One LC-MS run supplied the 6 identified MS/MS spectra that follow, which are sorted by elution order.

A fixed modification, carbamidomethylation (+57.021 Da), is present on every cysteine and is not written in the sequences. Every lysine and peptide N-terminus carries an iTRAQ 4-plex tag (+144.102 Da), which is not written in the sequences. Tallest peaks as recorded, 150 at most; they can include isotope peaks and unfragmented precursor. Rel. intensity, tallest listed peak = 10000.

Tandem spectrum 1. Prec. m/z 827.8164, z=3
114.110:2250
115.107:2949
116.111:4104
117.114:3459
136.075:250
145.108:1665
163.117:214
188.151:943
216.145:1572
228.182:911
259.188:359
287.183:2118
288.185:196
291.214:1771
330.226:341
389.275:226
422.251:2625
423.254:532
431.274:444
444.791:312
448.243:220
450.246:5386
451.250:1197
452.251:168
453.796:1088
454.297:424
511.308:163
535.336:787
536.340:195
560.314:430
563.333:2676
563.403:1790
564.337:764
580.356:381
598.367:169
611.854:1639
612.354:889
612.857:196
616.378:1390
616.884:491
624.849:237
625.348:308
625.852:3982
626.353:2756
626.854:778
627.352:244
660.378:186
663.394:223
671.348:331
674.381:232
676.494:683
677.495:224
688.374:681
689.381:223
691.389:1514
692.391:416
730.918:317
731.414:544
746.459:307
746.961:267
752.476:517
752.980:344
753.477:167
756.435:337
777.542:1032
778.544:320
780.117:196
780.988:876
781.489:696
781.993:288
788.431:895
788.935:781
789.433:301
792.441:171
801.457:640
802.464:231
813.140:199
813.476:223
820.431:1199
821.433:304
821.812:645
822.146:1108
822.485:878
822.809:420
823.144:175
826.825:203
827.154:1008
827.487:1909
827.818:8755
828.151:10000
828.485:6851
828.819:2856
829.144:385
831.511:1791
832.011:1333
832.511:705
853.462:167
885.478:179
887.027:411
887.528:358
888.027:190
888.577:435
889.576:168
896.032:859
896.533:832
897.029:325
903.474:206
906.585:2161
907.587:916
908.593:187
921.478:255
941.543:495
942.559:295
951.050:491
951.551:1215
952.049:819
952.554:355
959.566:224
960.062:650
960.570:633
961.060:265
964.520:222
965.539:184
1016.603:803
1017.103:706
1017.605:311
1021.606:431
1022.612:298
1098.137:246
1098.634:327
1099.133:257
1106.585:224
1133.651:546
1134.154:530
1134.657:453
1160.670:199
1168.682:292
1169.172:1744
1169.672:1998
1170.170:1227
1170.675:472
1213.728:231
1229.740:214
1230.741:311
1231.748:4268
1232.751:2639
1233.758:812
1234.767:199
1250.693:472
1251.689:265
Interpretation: AAYLQETGKPLDETLKK - 0.99
Share of listed intensity explained: 84% | Species: Homo sapiens
Annotated peaks: 114.110 -> tag reporter, 115.107 -> tag reporter, 116.111 -> tag reporter, 117.114 -> tag reporter, 136.075 -> immonium Y, 145.108 -> intact tag, 188.151 -> a1, 216.145 -> b1, 259.188 -> a2, 287.183 -> b2, 288.185 -> b2 iso1, 291.214 -> y1, 330.226 -> int(GK), 389.275 -> y4^2, 422.251 -> a3, 423.254 -> a3 iso1, 431.274 -> int(TGK), 444.791 -> y5-H2O^2, 450.246 -> b3, 451.250 -> b3 iso1, 452.251 -> b3 iso2, 453.796 -> y5^2, 454.297 -> y5^2 iso1, 511.308 -> y6^2, 535.336 -> a4, 536.340 -> a4 iso1, 560.314 -> int(ETGK), 563.333 -> b4, 564.337 -> b4 iso1, 598.367 -> int(KPLD), 616.378 -> y8^2, 616.884 -> y8^2 iso1, 625.852 -> b9^2, 626.353 -> b9^2 iso1, 626.854 -> b9^2 iso2, 627.352 -> b9^2 iso3, 663.394 -> a5, 674.381 -> b10^2, 676.494 -> y3, 677.495 -> y3 iso1, 691.389 -> b5, 692.391 -> b5 iso1, 730.918 -> b11^2, 731.414 -> b11^2 iso1, 752.476 -> y9^2, 752.980 -> y9^2 iso1, 753.477 -> y9^2 iso2, 777.542 -> y4, 778.544 -> y4 iso1, 780.988 -> y10^2, 781.489 -> y10^2 iso1, 781.993 -> y10^2 iso2, 788.431 -> b12^2, 788.935 -> b12^2 iso1, 789.433 -> b12^2 iso2, 792.441 -> a6, 820.431 -> b6, 821.433 -> b6 iso1, 821.812 -> parent-H2O^3, 822.146 -> parent-NH3^3, 822.485 -> parent-NH3^3 iso1, 822.809 -> parent-NH3^3 iso2, 823.144 -> parent-NH3^3 iso3, 827.818 -> parent^3, 828.151 -> parent^3 iso1, 828.485 -> parent^3 iso2, 828.819 -> parent^3 iso3, 831.511 -> y11^2, 832.011 -> y11^2 iso1, 832.511 -> y11^2 iso2, 887.027 -> y12-H2O^2, 887.528 -> y12-H2O^2 iso1, 888.027 -> y12-H2O^2 iso2, 888.577 -> y5-H2O, 889.576 -> y5-H2O iso1, 896.032 -> y12^2, 896.533 -> y12^2 iso1, 897.029 -> y12^2 iso2, 903.474 -> b14^2, 906.585 -> y5, 907.587 -> y5 iso1, 908.593 -> y5 iso2, 921.478 -> b7, 951.551 -> y13-NH3^2, 952.049 -> y13-NH3^2 iso1, 952.554 -> y13-NH3^2 iso2, 960.062 -> y13^2, 960.570 -> y13^2 iso1, 961.060 -> y13^2 iso2, 1016.603 -> y14^2, 1017.103 -> y14^2 iso1, 1017.605 -> y14^2 iso2, 1021.606 -> y6, 1022.612 -> y6 iso1, 1098.137 -> y15^2, 1098.634 -> y15^2 iso1, 1099.133 -> y15^2 iso2, 1133.651 -> y16^2, 1134.154 -> y16^2 iso1, 1134.657 -> y16^2 iso2, 1213.728 -> y8-H2O, 1231.748 -> y8, 1232.751 -> y8 iso1, 1233.758 -> y8 iso2, 1234.767 -> y8 iso3, 1250.693 -> b9, 1251.689 -> b9 iso1

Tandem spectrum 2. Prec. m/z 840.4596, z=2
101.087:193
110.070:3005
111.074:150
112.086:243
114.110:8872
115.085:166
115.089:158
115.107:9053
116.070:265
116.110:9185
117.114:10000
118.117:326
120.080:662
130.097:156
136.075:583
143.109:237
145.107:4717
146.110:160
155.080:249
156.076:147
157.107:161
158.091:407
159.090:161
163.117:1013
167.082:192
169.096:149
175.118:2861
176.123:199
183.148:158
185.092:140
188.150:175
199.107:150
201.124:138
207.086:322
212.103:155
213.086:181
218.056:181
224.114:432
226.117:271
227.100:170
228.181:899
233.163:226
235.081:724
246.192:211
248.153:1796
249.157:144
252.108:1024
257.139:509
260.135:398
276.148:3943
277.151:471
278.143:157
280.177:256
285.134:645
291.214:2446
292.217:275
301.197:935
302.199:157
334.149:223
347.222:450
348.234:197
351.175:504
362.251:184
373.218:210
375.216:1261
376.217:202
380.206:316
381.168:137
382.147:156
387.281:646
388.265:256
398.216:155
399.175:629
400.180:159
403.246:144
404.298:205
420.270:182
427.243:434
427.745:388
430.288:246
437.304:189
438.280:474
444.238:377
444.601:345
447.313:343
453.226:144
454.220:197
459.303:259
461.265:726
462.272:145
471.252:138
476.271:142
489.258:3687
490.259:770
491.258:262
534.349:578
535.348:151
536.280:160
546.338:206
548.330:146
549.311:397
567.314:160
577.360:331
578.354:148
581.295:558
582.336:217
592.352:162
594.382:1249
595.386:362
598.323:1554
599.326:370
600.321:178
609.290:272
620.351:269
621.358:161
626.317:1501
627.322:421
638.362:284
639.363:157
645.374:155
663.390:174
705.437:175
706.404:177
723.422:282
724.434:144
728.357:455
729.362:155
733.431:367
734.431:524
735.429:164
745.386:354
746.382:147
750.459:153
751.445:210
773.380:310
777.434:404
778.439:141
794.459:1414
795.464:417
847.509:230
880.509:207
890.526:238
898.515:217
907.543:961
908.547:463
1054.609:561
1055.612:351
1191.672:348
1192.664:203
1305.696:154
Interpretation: MVNHFIAEFKR - 0.99
Share of listed intensity explained: 77% | Species: Homo sapiens
Annotated peaks: 110.070 -> immonium H, 111.074 -> immonium H iso1, 112.086 -> immonium R-NH3, 114.110 -> tag reporter, 115.107 -> tag reporter, 116.110 -> tag reporter, 117.114 -> tag reporter, 118.117 -> tag reporter iso1, 120.080 -> immonium F, 145.107 -> intact tag, 146.110 -> intact tag iso1, 157.107 -> y1-H2O, 158.091 -> y1-NH3, 175.118 -> y1, 176.123 -> y1 iso1, 224.114 -> int(NH-CO), 248.153 -> a1, 249.157 -> a1 iso1, 252.108 -> int(NH), 257.139 -> int(HF-CO), 276.148 -> b1, 277.151 -> b1 iso1, 285.134 -> int(HF), 347.222 -> a2, 351.175 -> int(VNH), 375.216 -> b2, 376.217 -> b2 iso1, 398.216 -> int(HFI), 399.175 -> int(NHF), 400.180 -> int(NHF) iso1, 420.270 -> int(FK), 430.288 -> y2-NH3, 447.313 -> y2, 461.265 -> a3, 462.272 -> a3 iso1, 471.252 -> b3-H2O, 489.258 -> b3, 490.259 -> b3 iso1, 491.258 -> b3 iso2, 549.311 -> int(EFK), 577.360 -> y3-NH3, 578.354 -> y3-NH3 iso1, 594.382 -> y3, 595.386 -> y3 iso1, 598.323 -> a4, 599.326 -> a4 iso1, 600.321 -> a4 iso2, 609.290 -> b4-NH3, 620.351 -> int(AEFK), 621.358 -> int(AEFK) iso1, 626.317 -> b4, 627.322 -> b4 iso1, 723.422 -> y4, 724.434 -> y4 iso1, 745.386 -> a5, 746.382 -> a5 iso1, 773.380 -> b5, 777.434 -> y5-NH3, 778.439 -> y5-NH3 iso1, 794.459 -> y5, 795.464 -> y5 iso1, 907.543 -> y6, 908.547 -> y6 iso1, 1054.609 -> y7, 1055.612 -> y7 iso1, 1191.672 -> y8, 1192.664 -> y8 iso1

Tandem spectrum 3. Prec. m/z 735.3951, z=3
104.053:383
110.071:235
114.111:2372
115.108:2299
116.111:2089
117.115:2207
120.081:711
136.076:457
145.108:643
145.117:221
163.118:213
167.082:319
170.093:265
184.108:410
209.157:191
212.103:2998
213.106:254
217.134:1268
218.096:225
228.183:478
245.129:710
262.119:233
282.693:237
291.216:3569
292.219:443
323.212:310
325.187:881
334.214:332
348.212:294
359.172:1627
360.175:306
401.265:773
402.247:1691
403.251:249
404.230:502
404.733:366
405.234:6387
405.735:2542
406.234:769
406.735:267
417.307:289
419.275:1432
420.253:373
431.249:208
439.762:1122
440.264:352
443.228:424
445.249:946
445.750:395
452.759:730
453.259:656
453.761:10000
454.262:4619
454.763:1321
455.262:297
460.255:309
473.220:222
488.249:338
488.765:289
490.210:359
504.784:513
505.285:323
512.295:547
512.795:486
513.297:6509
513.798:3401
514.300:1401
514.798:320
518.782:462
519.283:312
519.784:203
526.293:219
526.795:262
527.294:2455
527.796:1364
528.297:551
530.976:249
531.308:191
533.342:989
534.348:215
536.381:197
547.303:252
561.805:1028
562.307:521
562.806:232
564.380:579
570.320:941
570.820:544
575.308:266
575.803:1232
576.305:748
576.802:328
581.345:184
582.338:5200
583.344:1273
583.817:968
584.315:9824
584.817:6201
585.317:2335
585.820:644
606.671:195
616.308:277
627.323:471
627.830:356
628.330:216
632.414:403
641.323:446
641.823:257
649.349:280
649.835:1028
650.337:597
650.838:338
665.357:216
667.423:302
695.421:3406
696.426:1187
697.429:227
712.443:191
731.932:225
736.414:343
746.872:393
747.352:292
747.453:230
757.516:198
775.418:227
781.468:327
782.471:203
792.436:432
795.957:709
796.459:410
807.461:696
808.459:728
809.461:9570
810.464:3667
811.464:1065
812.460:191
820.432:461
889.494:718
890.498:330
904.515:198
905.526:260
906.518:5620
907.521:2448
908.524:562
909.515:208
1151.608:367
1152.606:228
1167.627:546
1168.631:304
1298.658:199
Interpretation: KFMNPFNMPNLYQK - 0.98
Share of listed intensity explained: 78% | Species: Homo sapiens
Annotated peaks: 104.053 -> immonium M, 114.111 -> tag reporter, 115.108 -> tag reporter, 116.111 -> tag reporter, 117.115 -> tag reporter, 120.081 -> immonium F, 136.076 -> immonium Y, 145.108 -> intact tag, 184.108 -> int(NP-CO), 209.157 -> b1^2, 212.103 -> int(NP), 213.106 -> int(NP) iso1, 217.134 -> int(PF-CO), 245.129 -> int(PF), 262.119 -> int(FN), 282.693 -> b2^2, 291.216 -> y1, 292.219 -> y1 iso1, 325.187 -> int(PNL), 348.212 -> b3^2, 359.172 -> int(NPF), 360.175 -> int(NPF) iso1, 401.265 -> y2-H2O, 402.247 -> y2-NH3, 403.251 -> y2-NH3 iso1, 405.234 -> b4^2, 405.735 -> b4^2 iso1, 406.234 -> b4^2 iso2, 406.735 -> b4^2 iso3, 417.307 -> b1, 419.275 -> y2, 445.249 -> b5-NH3^2, 445.750 -> b5-NH3^2 iso1, 453.761 -> b5^2, 454.262 -> b5^2 iso1, 454.763 -> b5^2 iso2, 455.262 -> b5^2 iso3, 473.220 -> int(NPFN), 488.249 -> int(PNLY), 490.210 -> int(FMNP), 518.782 -> b6-NH3^2, 519.283 -> b6-NH3^2 iso1, 519.784 -> b6-NH3^2 iso2, 527.294 -> b6^2, 527.796 -> b6^2 iso1, 528.297 -> b6^2 iso2, 536.381 -> a2, 564.380 -> b2, 575.308 -> b7-H2O^2, 575.803 -> b7-NH3^2, 576.305 -> b7-NH3^2 iso1, 576.802 -> b7-NH3^2 iso2, 582.338 -> y3, 583.344 -> y3 iso1, 584.315 -> b7^2, 584.817 -> b7^2 iso1, 585.317 -> b7^2 iso2, 585.820 -> b7^2 iso3, 616.308 -> int(PNLYQ), 641.323 -> b8-NH3^2, 641.823 -> b8-NH3^2 iso1, 649.835 -> b8^2, 650.337 -> b8^2 iso1, 650.838 -> b8^2 iso2, 667.423 -> a3, 695.421 -> b3, 696.426 -> b3 iso1, 697.429 -> b3 iso2, 746.872 -> b10-NH3^2, 781.468 -> a4, 782.471 -> a4 iso1, 792.436 -> b4-NH3, 809.461 -> b4, 810.464 -> b4 iso1, 811.464 -> b4 iso2, 812.460 -> b4 iso3, 889.494 -> b5-NH3, 890.498 -> b5-NH3 iso1, 906.518 -> b5, 907.521 -> b5 iso1, 908.524 -> b5 iso2, 909.515 -> b5 iso3, 1151.608 -> y8, 1152.606 -> y8 iso1, 1167.627 -> b7, 1168.631 -> b7 iso1, 1298.658 -> b8

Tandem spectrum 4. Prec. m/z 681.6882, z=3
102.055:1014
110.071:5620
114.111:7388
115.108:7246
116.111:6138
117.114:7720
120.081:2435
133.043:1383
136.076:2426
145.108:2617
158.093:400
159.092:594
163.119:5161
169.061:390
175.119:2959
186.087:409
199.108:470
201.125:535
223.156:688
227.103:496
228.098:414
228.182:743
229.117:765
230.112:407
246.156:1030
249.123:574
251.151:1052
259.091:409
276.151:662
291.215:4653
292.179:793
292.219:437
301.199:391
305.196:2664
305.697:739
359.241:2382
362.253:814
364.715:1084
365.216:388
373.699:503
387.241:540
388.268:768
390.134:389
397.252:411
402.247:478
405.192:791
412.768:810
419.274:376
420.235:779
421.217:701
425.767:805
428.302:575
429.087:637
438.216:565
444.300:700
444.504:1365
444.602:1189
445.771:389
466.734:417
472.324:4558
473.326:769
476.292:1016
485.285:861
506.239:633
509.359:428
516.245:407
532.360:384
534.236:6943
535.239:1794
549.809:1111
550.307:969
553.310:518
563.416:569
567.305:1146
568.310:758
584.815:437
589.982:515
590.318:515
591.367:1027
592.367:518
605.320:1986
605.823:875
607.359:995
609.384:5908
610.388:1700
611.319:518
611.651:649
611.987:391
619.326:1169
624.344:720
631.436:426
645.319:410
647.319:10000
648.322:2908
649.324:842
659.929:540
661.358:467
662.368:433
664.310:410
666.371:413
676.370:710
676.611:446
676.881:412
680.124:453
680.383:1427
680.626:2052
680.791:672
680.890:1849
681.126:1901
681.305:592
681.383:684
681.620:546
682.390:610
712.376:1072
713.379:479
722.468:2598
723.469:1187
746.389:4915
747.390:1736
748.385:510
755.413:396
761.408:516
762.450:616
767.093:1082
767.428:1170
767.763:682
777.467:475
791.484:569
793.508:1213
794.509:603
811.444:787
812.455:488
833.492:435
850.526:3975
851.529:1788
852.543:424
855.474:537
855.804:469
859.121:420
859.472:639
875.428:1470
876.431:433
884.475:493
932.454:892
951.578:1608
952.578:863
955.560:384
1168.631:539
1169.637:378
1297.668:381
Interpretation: MEEIVEGCTGALHILAR - 0.99
Share of listed intensity explained: 62%
Annotated peaks: 102.055 -> immonium E, 110.071 -> immonium H, 114.111 -> tag reporter, 115.108 -> tag reporter, 116.111 -> tag reporter, 117.114 -> tag reporter, 133.043 -> immonium C(cam), 145.108 -> intact tag, 158.093 -> y1-NH3, 175.119 -> y1, 201.125 -> int(VE-CO), 223.156 -> int(LH-CO), 229.117 -> int(VE), 230.112 -> int(TGA), 246.156 -> y2, 251.151 -> int(LH), 259.091 -> int(EE), 276.151 -> b1, 305.196 -> y5^2, 305.697 -> y5^2 iso1, 359.241 -> y3, 397.252 -> y7^2, 405.192 -> b2, 425.767 -> y8^2, 472.324 -> y4, 473.326 -> y4 iso1, 476.292 -> y9^2, 506.239 -> a3, 534.236 -> b3, 535.239 -> b3 iso1, 584.815 -> y11^2, 589.982 -> y16^3, 590.318 -> y16^3 iso1, 609.384 -> y5, 610.388 -> y5 iso1, 619.326 -> a4, 647.319 -> b4, 648.322 -> b4 iso1, 649.324 -> b4 iso2, 722.468 -> y6, 723.469 -> y6 iso1, 746.389 -> b5, 747.390 -> b5 iso1, 748.385 -> b5 iso2, 755.413 -> y14^2, 793.508 -> y7, 794.509 -> y7 iso1, 833.492 -> y8-NH3, 850.526 -> y8, 851.529 -> y8 iso1, 852.543 -> y8 iso2, 875.428 -> b6, 876.431 -> b6 iso1, 932.454 -> b7, 951.578 -> y9, 952.578 -> y9 iso1, 1168.631 -> y11, 1169.637 -> y11 iso1, 1297.668 -> y12

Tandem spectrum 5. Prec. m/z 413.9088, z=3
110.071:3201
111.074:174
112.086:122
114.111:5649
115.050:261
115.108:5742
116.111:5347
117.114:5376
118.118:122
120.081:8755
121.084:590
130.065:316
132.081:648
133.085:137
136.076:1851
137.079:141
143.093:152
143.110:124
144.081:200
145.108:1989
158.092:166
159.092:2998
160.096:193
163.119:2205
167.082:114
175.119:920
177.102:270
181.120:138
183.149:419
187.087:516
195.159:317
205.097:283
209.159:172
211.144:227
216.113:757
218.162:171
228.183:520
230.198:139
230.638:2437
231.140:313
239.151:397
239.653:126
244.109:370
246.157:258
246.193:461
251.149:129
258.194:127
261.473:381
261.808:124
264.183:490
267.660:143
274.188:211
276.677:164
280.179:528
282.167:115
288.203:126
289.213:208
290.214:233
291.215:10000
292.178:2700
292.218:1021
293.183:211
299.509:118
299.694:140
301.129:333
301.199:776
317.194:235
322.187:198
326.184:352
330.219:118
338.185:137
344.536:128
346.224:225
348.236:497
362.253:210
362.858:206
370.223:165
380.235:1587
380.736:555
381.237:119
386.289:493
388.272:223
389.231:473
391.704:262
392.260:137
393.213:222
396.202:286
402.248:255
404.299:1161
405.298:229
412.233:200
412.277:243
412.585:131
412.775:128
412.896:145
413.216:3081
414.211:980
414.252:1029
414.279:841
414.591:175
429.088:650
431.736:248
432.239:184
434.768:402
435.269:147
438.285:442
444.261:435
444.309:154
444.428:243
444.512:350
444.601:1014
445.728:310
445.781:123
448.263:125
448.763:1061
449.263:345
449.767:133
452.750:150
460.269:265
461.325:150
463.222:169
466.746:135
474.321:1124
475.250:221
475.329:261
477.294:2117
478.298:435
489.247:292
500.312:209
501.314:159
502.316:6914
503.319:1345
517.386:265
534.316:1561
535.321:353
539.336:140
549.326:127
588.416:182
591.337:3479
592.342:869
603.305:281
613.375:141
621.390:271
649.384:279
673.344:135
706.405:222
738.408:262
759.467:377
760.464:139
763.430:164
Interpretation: FPLFGGWK - 0.99
Share of listed intensity explained: 66% | Species: Homo sapiens
Annotated peaks: 114.111 -> tag reporter, 115.050 -> int(GG), 115.108 -> tag reporter, 116.111 -> tag reporter, 117.114 -> tag reporter, 118.118 -> tag reporter iso1, 120.081 -> immonium F, 121.084 -> immonium F iso1, 145.108 -> intact tag, 159.092 -> immonium W, 160.096 -> immonium W iso1, 177.102 -> int(FG-CO), 183.149 -> int(PL-CO), 205.097 -> int(FG), 211.144 -> int(PL), 216.113 -> int(GW-CO), 230.638 -> y2-NH3^2, 231.140 -> y2-NH3^2 iso1, 239.151 -> y2^2, 239.653 -> y2^2 iso1, 244.109 -> int(GW), 264.183 -> a1, 267.660 -> y3^2, 274.188 -> y1-NH3, 291.215 -> y1, 292.178 -> b1, 292.218 -> y1 iso1, 293.183 -> b1 iso1, 301.129 -> int(GGW), 389.231 -> b2, 460.269 -> y2-NH3, 474.321 -> a3, 475.329 -> a3 iso1, 477.294 -> y2, 478.298 -> y2 iso1, 502.316 -> b3, 503.319 -> b3 iso1, 534.316 -> y3, 535.321 -> y3 iso1, 591.337 -> y4, 592.342 -> y4 iso1, 621.390 -> a4, 649.384 -> b4, 706.405 -> b5, 738.408 -> y5, 763.430 -> b6

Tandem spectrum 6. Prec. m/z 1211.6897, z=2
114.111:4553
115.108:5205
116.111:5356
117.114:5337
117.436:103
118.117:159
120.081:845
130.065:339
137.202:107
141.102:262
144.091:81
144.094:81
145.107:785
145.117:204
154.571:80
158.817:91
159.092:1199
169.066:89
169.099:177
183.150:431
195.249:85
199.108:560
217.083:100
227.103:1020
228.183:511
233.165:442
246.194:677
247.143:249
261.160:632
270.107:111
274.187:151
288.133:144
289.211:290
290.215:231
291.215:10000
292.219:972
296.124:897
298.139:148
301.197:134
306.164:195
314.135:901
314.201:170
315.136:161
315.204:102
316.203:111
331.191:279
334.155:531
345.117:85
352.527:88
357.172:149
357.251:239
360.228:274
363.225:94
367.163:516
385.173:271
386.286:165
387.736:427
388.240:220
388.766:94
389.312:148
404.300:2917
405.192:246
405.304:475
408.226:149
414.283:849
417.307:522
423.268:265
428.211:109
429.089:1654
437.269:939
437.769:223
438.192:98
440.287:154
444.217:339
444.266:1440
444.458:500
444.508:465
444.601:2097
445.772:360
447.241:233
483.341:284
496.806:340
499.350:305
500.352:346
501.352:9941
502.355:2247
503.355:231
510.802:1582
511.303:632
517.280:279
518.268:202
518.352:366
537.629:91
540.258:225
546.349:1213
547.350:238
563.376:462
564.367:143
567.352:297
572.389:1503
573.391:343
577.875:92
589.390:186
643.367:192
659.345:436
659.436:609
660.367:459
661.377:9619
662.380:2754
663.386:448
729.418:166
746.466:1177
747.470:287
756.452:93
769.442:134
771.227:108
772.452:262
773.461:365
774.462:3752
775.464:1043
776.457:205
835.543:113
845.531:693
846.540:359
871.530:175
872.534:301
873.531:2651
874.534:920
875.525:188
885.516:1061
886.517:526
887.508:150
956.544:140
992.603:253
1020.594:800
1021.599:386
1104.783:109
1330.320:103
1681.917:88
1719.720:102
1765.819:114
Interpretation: KEDLVFIFWAPESAPLK - 0.99
Share of listed intensity explained: 79%
Annotated peaks: 114.111 -> tag reporter, 115.108 -> tag reporter, 116.111 -> tag reporter, 117.114 -> tag reporter, 118.117 -> tag reporter iso1, 120.081 -> immonium F, 141.102 -> int(AP-CO), 145.107 -> intact tag, 159.092 -> immonium W, 169.099 -> int(AP), 199.108 -> int(PE-CO), 217.083 -> int(ES), 227.103 -> int(PE), 233.165 -> int(FI-CO), 247.143 -> int(VF), 261.160 -> int(FI), 274.187 -> y1-NH3, 291.215 -> y1, 292.219 -> y1 iso1, 296.124 -> int(PES-H2O), 298.139 -> int(APE), 306.164 -> int(FW-CO), 314.135 -> int(PES), 315.136 -> int(PES) iso1, 334.155 -> int(FW), 360.228 -> int(LVF), 385.173 -> int(APES), 386.286 -> y2-H2O, 389.312 -> a1, 404.300 -> y2, 405.192 -> int(FWA), 405.304 -> y2 iso1, 408.226 -> int(FIF), 417.307 -> b1, 447.241 -> int(IFW), 483.341 -> y3-H2O, 501.352 -> y3, 502.355 -> y3 iso1, 503.355 -> y3 iso2, 518.352 -> a2, 546.349 -> b2, 547.350 -> b2 iso1, 572.389 -> y4, 573.391 -> y4 iso1, 643.367 -> b3-H2O, 661.377 -> b3, 662.380 -> b3 iso1, 663.386 -> b3 iso2, 746.466 -> a4, 747.470 -> a4 iso1, 756.452 -> b4-H2O, 769.442 -> b10^2, 774.462 -> b4, 775.464 -> b4 iso1, 776.457 -> b4 iso2, 845.531 -> a5, 846.540 -> a5 iso1, 873.531 -> b5, 874.534 -> b5 iso1, 875.525 -> b5 iso2, 885.516 -> y7, 886.517 -> y7 iso1, 887.508 -> y7 iso2, 992.603 -> a6, 1020.594 -> b6, 1021.599 -> b6 iso1

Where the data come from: organism=Homo sapiens. iTRAQ 4-plex labelled peptides from HCT116 clones, SCX fractionation, reversed-phase LC-MS/MS on LTQ Orbitrap Velos with HCD (and CID) fragmentation. Sample conditions: strain: HCT116; material: cells; health: colorectal cancer; itraq mix: metastatic clone (116, 117) vs non-metastatic parent clone (114, 115). Proteins were cut into peptides with trypsin. The measurements were made on LTQ Orbitrap Velos.